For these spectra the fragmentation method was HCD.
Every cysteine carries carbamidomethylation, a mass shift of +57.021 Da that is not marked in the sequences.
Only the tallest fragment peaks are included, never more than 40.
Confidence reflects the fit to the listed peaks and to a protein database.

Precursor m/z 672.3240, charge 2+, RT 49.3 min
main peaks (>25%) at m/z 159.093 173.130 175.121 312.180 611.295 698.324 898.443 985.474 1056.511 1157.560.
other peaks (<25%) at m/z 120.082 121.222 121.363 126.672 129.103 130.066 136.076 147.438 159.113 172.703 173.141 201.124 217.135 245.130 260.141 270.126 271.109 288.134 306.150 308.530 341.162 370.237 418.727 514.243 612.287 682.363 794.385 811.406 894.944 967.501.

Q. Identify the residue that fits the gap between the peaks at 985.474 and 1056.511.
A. Spacing 71.037 -> alanine (A), residue mass 71.037.

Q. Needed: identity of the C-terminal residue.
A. R, that is, arginine.

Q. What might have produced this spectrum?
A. WTASSLSPSDHR (very strong)

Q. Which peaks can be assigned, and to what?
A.
imm W	159.093
int. SL-CO	173.130
y1+	175.121
int. SL	201.124
a2+	260.141
b2-H2O+	270.126
b2+	288.134
y2+	312.180
b3-H2O+	341.162
y4+	514.243
y5+	611.295
y6+	698.324
y7-NH3+	794.385
y7+	811.406
y8+	898.443
y9+	985.474
y10+	1056.511
y11+	1157.560